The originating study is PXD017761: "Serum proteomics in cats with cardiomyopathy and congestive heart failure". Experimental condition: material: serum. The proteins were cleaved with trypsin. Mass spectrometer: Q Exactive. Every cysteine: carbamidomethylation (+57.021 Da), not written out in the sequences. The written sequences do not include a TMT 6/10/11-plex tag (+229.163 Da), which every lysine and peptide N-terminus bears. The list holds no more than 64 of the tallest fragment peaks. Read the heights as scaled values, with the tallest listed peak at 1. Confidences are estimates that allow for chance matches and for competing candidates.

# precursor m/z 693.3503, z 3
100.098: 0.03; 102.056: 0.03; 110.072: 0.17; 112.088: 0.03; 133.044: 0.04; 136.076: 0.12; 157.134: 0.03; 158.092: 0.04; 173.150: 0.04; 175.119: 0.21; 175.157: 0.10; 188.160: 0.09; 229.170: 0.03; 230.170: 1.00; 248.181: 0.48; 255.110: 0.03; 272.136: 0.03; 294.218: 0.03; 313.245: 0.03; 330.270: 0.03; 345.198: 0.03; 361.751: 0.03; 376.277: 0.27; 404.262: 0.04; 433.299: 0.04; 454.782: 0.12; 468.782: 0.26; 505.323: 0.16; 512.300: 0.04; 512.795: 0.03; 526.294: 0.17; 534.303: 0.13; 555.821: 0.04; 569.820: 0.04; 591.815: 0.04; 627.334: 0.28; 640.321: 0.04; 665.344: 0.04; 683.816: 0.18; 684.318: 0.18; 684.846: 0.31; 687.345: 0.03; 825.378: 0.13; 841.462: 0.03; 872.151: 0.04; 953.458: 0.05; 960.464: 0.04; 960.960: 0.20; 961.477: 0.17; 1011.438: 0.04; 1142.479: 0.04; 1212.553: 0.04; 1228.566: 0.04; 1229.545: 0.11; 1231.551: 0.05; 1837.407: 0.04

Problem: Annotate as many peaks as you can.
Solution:
y1 +K: 376.277
y2 +E: 505.323
y3 +C: 665.344
y4 +C: 825.378
y6 +AD: 1011.438
y7 +M: 1142.479
b1²⁺ +K: 294.218
b3²⁺ +YG: 404.262
b4²⁺ +E: 468.782
b5²⁺ +M: 534.303
b6²⁺ +A: 569.820
b7²⁺ +D: 627.334
precursor-H2O³⁺: 687.345
E immonium: 102.056
C(cam) immonium: 133.044
Y immonium: 136.076
tag ion: 230.170

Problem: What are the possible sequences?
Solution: KYGEMADCCEK, 99%

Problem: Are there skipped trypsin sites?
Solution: Cleavage was missed after K1, for a total of 1.

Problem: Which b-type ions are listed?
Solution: b1, b3, b4, b5, b6 and b7.

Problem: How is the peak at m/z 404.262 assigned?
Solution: Peak at m/z 404.262, assigned b3²⁺: the first 3 residues (KYG), charge 2+.